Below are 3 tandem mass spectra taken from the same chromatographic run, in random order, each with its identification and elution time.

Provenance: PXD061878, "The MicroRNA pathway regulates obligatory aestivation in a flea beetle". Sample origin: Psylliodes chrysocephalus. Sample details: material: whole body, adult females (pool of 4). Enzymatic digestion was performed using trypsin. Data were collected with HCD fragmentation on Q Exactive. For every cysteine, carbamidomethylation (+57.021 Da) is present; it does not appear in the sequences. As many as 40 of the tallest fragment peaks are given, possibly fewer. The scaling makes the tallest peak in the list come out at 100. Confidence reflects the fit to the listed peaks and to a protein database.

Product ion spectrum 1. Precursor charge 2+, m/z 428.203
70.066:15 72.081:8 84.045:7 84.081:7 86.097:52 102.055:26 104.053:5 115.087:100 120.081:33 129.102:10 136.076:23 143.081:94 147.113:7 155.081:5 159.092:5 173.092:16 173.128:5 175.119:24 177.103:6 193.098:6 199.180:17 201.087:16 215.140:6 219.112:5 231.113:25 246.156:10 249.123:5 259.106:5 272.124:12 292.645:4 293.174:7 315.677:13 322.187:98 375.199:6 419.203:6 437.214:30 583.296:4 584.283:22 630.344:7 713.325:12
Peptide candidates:
#1 AAEFN[Deamidated]FR [0.99]
Identified fragments:
70.066 15 none
72.081 8 none
84.045 7 immonium E-H2O
84.081 7 none
86.097 52 none
102.055 26 immonium E
104.053 5 none
115.087 100 a2
120.081 33 immonium F
129.102 10 none
136.076 23 none
143.081 94 b2
147.113 7 none
155.081 5 none
159.092 5 none
173.092 16 internal AE-CO
173.128 5 none
175.119 24 y1
177.103 6 none
193.098 6 none
199.180 17 none
201.087 16 internal AE
215.140 6 none
219.112 5 none
231.113 25 none
246.156 10 none
249.123 5 none
259.106 5 none
272.124 12 b3
292.645 4 y4++
293.174 7 none
315.677 13 none
322.187 98 y2
375.199 6 none
419.203 6 y3-H2O
437.214 30 y3
583.296 4 none
584.283 22 y4
630.344 7 none
713.325 12 y5
tR = 27.7 min

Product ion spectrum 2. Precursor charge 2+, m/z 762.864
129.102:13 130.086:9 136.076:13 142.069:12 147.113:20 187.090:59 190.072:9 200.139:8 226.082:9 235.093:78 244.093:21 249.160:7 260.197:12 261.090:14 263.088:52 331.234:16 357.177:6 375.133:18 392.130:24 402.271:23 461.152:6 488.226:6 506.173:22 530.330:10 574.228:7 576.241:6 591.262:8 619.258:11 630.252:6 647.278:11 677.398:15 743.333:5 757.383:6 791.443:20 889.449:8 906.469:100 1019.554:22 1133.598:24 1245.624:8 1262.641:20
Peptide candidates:
#1 MMENIN[Deamidated]NFQAAIK [0.95]
Identified fragments:
129.102 13 y1-H2O
130.086 9 y1-NH3
136.076 13 none
142.069 12 none
147.113 20 y1
187.090 59 none
190.072 9 none
200.139 8 none
226.082 9 internal EN-H2O
235.093 78 a2
244.093 21 internal EN
249.160 7 none
260.197 12 y2
261.090 14 internal ME
263.088 52 b2
331.234 16 y3
357.177 6 internal ENI
375.133 18 internal MEN
392.130 24 b3
402.271 23 y4
461.152 6 none
488.226 6 none
506.173 22 b4
530.330 10 y5
574.228 7 none
576.241 6 none
591.262 8 a5
619.258 11 b5
630.252 6 none
647.278 11 none
677.398 15 y6
743.333 5 none
757.383 6 none
791.443 20 y7
889.449 8 y8-NH3
906.469 100 y8
1019.554 22 y9
1133.598 24 y10
1245.624 8 none
1262.641 20 y11
tR = 45.9 min

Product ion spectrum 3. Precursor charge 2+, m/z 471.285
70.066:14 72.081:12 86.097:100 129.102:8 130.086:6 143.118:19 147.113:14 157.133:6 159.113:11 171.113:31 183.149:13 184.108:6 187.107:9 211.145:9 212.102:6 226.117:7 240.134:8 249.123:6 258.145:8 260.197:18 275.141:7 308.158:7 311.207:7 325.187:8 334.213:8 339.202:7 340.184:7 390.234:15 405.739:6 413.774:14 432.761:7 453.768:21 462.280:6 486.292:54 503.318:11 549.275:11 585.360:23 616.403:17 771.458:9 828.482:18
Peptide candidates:
#1 LGSVVPELK [0.99]
Identified fragments:
70.066 14 immonium P
72.081 12 immonium V
86.097 100 immonium L/I
129.102 8 y1-H2O
130.086 6 y1-NH3
143.118 19 a2
147.113 14 y1
157.133 6 none
159.113 11 internal SV-CO
171.113 31 b2
183.149 13 none
184.108 6 none
187.107 9 internal SV
211.145 9 none
212.102 6 none
226.117 7 none
240.134 8 b3-H2O
249.123 6 none
258.145 8 b3
260.197 18 y2
275.141 7 none
308.158 7 none
311.207 7 none
325.187 8 none
334.213 8 none
339.202 7 b4-H2O
340.184 7 internal PEL
390.234 15 none
405.739 6 y8-H2O++
413.774 14 none
432.761 7 none
453.768 21 none
462.280 6 p-H2O++
486.292 54 y4
503.318 11 none
549.275 11 none
585.360 23 y5
616.403 17 none
771.458 9 y7
828.482 18 y8
tR = 33.8 min